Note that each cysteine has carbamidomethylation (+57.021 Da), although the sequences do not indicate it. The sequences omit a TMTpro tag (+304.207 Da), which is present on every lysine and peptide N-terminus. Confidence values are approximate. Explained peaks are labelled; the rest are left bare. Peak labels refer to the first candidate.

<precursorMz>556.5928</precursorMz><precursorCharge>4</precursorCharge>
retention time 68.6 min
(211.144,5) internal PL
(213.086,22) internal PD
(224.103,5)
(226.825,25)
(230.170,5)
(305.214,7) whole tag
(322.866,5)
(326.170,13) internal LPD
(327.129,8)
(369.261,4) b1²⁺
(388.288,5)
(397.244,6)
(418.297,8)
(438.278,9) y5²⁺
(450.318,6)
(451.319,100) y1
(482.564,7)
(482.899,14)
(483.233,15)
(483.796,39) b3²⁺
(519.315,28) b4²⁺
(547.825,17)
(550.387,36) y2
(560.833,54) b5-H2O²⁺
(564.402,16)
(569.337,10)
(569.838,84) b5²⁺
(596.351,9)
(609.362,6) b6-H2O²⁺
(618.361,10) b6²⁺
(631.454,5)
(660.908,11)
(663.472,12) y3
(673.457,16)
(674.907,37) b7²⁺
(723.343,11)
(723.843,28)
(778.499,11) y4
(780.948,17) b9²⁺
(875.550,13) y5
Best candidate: KNDATPLPDLVK [0.99]
Modifications: only the fixed ones; Molecular formula: C82[13C]21H174N18[15N]6O28; Monoisotopic mass: 2222.3456 Da; Intensity explained: 69%; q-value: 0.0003; Protein: HPt domain-containing protein (Bd0301, Q6MR00); Location: 76-87

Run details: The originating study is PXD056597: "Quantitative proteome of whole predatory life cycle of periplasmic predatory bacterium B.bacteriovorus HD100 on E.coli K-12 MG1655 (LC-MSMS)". Species sampled: Bdellovibrio bacteriovorus HD100. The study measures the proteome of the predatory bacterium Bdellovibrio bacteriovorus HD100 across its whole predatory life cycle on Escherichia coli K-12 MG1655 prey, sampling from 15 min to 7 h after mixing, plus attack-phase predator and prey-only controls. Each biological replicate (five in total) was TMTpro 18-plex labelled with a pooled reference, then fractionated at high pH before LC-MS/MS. Experimental condition: strain: HD100 and K-12 MG1655; material: cell pellet; genotype: wild type; medium: Ca/HEPES buffer. Proteins were subjected to digestion with trypsin. Instrument for these spectra: Orbitrap Fusion Lumos.